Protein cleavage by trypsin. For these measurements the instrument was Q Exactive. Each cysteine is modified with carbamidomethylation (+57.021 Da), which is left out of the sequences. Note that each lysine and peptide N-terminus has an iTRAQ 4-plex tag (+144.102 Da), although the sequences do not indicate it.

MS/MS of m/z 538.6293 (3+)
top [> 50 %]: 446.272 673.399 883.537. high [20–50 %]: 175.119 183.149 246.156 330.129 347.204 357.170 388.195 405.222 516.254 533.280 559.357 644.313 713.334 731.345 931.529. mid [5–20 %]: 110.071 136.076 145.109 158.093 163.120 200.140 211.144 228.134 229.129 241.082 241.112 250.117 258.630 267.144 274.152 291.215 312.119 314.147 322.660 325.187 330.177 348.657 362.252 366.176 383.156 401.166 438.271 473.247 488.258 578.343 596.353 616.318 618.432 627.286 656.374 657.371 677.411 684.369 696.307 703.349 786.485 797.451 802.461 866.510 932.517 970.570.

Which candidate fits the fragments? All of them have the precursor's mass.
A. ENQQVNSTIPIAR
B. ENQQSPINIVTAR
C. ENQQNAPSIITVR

B

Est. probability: 99%
Ions assigned: {"y1": 175.119, "y2": 246.156, "y3": 347.204, "y4": 446.272, "y5": 559.357, "y6": 673.399, "y7": 786.485, "y8": 883.537, "y9": 970.570, "b1": 274.152, "b2": 388.195, "b3": 516.254, "b4": 644.313, "b5": 731.345, "y1-NH3": 158.093, "y2-NH3": 229.129, "y3-NH3": 330.177, "y6-NH3": 656.374, "y8-NH3": 866.510, "b4-NH3": 627.286, "b5-H2O": 713.334, "a3": 488.258, "a4": 616.318, "a5": 703.349, "internal PI-CO": 183.149, "internal IN-CO": 200.140, "internal PI": 211.144, "internal IN": 228.134, "internal PIN": 325.187, "internal PINI": 438.271, "intact tag": 145.109}